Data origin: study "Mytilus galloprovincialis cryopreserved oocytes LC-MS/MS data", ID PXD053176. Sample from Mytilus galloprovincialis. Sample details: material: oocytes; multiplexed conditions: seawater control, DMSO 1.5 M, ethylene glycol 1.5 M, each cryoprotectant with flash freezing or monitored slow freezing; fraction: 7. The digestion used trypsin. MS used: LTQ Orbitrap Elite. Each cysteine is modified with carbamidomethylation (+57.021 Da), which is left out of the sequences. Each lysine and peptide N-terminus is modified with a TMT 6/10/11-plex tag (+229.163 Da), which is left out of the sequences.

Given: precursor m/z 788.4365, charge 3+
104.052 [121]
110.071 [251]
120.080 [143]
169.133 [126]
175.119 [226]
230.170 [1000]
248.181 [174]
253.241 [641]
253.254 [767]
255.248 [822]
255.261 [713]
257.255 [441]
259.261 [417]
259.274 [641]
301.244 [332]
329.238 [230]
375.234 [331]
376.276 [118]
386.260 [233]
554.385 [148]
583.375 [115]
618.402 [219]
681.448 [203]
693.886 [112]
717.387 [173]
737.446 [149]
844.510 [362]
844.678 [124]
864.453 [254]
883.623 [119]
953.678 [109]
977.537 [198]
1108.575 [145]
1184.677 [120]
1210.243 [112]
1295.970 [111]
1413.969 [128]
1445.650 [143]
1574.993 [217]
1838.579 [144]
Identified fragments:
immonium M 104.052
immonium F 120.080
y1 175.119
whole tag 230.170
y3 375.234
b3-NH3 583.375
b11(2+) 693.886
y7 717.387
b5-NH3 737.446
y8 864.453
y9 977.537
y10 1108.575
b9 1184.677
Possible sequences:
1. TRLPGISETAMIFAGVDVTR, 0.90
Modified residues: only the fixed ones; Calculated mass: 2362.2882 Da; Precursor error: -0.2 ppm; Explained intensity: 28%; Bonds covered: 7 of 19; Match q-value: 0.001; Source protein: Succinate dehydrogenase (Ubiquinone) flavoprotein subunit (MGAL_10B018239, A0A8B6D2H6); Neutral mass: 2362.288 Da; Order taken from the database: T1-T9, A14-D17, V18-T19